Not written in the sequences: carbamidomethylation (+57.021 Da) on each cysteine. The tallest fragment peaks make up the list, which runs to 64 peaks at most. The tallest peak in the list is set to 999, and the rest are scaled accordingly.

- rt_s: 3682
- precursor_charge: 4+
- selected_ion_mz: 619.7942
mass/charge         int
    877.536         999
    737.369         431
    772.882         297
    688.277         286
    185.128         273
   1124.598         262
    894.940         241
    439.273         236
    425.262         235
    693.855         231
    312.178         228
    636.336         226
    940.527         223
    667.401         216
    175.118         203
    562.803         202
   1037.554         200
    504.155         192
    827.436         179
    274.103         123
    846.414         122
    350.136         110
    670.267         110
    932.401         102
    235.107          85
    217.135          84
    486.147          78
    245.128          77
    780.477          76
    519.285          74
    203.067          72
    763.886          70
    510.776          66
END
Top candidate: LASGEDDPFASDFSCPIK[+114.0429]LHR
Certainty: 99%
Alternatives: none close
Modified residues: a diglycine remnant of ubiquitin on K18
Cleavages seen: 15 of 20
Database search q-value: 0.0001
Observed mass: 2475.148 Da
Ion assignments: 175.12 is y1, 185.13 is b2, 203.07 is int(SD), 217.14 is int(PF-CO), 235.11 is int(FS), 245.13 is int(PF), 274.10 is int(SGE), 312.18 is y2, 350.14 is int(SDF), 425.26 is y3, 439.27 is y6(2+), 510.78 is y7-NH3(2+), 519.29 is y7(2+), 562.80 is y8(2+), 636.34 is y9(2+), 667.40 is y4, 670.27 is b7-H2O, 688.28 is b7, 693.86 is y10(2+), 737.37 is y11(2+), 763.89 is y12-H2O(2+), 772.88 is y12(2+), 780.48 is y5, 846.41 is y13(2+), 877.54 is y6, 894.94 is y14(2+), 932.40 is b9, 1037.55 is y7, 1124.60 is y8

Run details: Organism(s): Mus musculus. Experimental condition: material: macrophages; treatment: vehicle (PBS); extract: K-ε-GG ubiquitin remnant peptide enrichment. Digestion protease: trypsin. MS2 spectra: HCD, acquired on Q Exactive.